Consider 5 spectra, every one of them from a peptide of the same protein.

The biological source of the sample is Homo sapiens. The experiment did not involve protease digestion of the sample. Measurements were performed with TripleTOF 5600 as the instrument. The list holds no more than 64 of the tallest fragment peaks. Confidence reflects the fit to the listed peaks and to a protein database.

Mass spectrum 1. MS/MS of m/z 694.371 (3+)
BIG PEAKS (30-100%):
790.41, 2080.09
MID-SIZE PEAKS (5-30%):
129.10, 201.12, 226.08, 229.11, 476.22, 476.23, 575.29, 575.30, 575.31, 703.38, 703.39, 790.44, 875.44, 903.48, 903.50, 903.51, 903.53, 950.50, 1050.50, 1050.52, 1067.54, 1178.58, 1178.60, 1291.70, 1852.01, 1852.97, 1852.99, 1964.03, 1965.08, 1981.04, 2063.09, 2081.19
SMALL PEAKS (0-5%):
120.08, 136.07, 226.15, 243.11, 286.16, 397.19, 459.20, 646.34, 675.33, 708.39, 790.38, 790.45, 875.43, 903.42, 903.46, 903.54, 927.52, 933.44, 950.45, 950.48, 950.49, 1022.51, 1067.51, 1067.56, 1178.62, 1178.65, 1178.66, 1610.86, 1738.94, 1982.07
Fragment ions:
| m/z | ion |
|---|---|
| 476.22 | y3+ +WRD |
| 575.29 | y4+ +V |
| 703.39 | y5+ +K |
| 790.41 | y6+ +S |
| 903.50 | y7+ +L |
| 1178.66 | y9+ +FK |
| 1610.86 | y12+ +FRE |
| 1738.94 | y13+ +Q |
| 1852.99 | y14+ +N |
| 1982.07 | y15+ +E |
| 229.11 | b2+ +VE |
| 903.42 | b7+ |
| 1050.50 | b8+ +F |
| 1178.60 | b9+ +K |
| 1291.70 | b10+ +L |
| 646.34 | b10++ |
| 459.20 | y3-NH3+ |
| 1964.03 | y15-H2O+ |
| 201.12 | a2+ |
| 875.44 | a7+ |
| 1022.51 | a8+ |
| 120.08 | imm F |
Candidate: VENQFREFKLSKVWRD - 0.99

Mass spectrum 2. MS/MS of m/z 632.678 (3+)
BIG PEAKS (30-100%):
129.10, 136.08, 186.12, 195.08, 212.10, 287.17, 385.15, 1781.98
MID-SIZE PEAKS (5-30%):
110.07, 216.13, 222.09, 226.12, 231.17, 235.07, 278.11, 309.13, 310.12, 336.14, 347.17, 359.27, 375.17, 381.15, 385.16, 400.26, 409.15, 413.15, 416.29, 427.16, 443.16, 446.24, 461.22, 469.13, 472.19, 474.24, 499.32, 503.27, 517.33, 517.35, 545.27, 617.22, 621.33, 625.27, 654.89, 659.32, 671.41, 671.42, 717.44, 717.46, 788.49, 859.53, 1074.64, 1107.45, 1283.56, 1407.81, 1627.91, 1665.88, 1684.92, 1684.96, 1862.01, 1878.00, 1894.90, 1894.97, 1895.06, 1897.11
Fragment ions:
| m/z | ion |
|---|---|
| 231.17 | y2+ +LV |
| 359.27 | y3+ +K |
| 416.29 | y4+ +G |
| 517.33 | y5+ +T |
| 717.46 | y7+ +TV |
| 788.49 | y8+ +A |
| 859.53 | y9+ +A |
| 1074.64 | y11+ +SK |
| 654.89 | y13++ +AY |
| 1407.81 | y14+ +V |
| 1627.91 | y16+ +GY |
| 1684.92 | y17+ +G |
| 1781.98 | y18+ +P |
| 212.10 | b2+ +NP |
| 659.32 | b7+ |
| 1665.88 | b17+ |
| 499.32 | y5-H2O+ |
| 195.08 | b2-NH3+ |
| 309.13 | b4-NH3+ |
| 472.19 | b5-NH3+ |
| 278.11 | int. GGY |
| 287.17 | int. SKA |
| 375.17 | int. PGGY |
| 400.26 | int. TGKL |
| 474.24 | int. PGGYV |
| 545.27 | int. PGGYVA |
| 136.08 | imm Y |
Candidate: NPGGYVAYSKAATVTGKLV - 0.99

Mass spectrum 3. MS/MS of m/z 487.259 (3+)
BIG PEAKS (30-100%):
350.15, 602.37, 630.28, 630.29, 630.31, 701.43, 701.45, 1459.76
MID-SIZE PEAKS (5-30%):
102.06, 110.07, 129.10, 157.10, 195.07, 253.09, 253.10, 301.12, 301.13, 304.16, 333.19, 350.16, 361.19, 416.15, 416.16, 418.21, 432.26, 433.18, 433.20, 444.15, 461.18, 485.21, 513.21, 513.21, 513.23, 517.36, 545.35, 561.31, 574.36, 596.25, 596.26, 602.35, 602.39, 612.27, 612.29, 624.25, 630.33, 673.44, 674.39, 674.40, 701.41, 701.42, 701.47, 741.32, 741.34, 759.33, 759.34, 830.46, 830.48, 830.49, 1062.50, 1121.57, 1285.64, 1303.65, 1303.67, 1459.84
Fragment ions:
| m/z | ion |
|---|---|
| 418.21 | y3+ +HYV |
| 630.28 | y5+ +PD |
| 759.33 | y6+ +E |
| 1062.50 | y9+ +GFV |
| 1303.67 | y11+ +IK |
| 157.10 | b2+ +GV |
| 602.37 | b6+ |
| 701.43 | b7+ +V |
| 830.48 | b8+ +E |
| 612.27 | y5-H2O+ |
| 741.32 | y6-H2O+ |
| 1285.64 | y11-H2O+ |
| 129.10 | a2+ |
| 673.44 | a7+ |
| 1459.76 | precursor+ |
| 304.16 | int. GFV |
| 333.19 | int. KGF |
| 350.15 | int. PDH |
| 416.15 | int. DHY |
| 432.26 | int. KGFV |
| 513.21 | int. PDHY |
| 102.06 | imm E |
| 110.07 | imm H |
Candidate: GVIKGFVEPDHYV - 0.99

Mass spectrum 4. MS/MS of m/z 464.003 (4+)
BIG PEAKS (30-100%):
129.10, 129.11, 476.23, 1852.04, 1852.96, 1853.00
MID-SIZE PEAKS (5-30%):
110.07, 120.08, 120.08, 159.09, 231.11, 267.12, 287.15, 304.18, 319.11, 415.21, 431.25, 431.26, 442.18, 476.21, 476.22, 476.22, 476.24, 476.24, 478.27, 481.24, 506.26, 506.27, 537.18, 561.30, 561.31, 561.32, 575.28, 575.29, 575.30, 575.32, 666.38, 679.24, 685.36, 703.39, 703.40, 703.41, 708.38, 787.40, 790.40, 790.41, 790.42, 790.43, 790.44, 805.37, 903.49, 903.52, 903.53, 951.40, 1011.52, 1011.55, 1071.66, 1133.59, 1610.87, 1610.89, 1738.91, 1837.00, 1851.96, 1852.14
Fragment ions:
| m/z | ion |
|---|---|
| 476.22 | y3+ +WRD |
| 575.30 | y4+ +V |
| 703.39 | y5+ +K |
| 790.42 | y6+ +S |
| 903.49 | y7+ +L |
| 1610.87 | y12+ |
| 1738.91 | y13+ +Q |
| 685.36 | y5-H2O+ |
| 805.37 | b6-NH3+ |
| 1133.59 | b9-NH3+ |
| 1852.96 | precursor+ |
| 120.08 | imm F |
| 159.09 | imm W |
Candidate: NQFREFKLSKVWRD - 0.99

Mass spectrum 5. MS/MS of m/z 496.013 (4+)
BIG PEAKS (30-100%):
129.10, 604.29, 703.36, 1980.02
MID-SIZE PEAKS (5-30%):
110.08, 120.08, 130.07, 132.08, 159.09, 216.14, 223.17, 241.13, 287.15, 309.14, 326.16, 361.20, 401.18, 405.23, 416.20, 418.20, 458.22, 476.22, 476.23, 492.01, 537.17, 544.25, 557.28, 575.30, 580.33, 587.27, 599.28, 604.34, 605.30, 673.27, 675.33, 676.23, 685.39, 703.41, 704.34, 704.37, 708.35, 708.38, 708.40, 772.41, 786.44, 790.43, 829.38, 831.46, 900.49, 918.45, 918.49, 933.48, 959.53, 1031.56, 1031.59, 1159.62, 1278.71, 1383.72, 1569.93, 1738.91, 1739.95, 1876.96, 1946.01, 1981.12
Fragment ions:
| m/z | ion |
|---|---|
| 418.20 | y3+ +RDQ |
| 604.29 | y4+ +W |
| 703.36 | y5+ +V |
| 831.46 | y6+ +K |
| 918.49 | y7+ +S |
| 1031.56 | y8+ +L |
| 1159.62 | y9+ +K |
| 580.33 | y9++ |
| 1738.91 | y13+ |
| 675.33 | b5+ |
| 1278.71 | b10+ |
| 401.18 | y3-NH3+ |
| 587.27 | y4-NH3+ |
| 900.49 | y7-H2O+ |
| 933.48 | b7-NH3+ |
| 458.22 | int. WRD |
| 557.28 | int. VWRD |
| 120.08 | imm F |
| 159.09 | imm W |
| 605.30 | y4+ 13C |
Candidate: NQFREFKLSKVWRDQ - 0.99

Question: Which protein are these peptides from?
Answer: Transferrin receptor protein 1 (TFRC, P02786).

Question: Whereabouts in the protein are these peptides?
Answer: VENQFREFKLSKVWRD (169-184), NQFREFKLSKVWRD (171-184), NQFREFKLSKVWRDQ (171-185), NPGGYVAYSKAATVTGKLV (215-233), GVIKGFVEPDHYV (391-403).

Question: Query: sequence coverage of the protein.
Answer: 49 of its 760 residues (6%).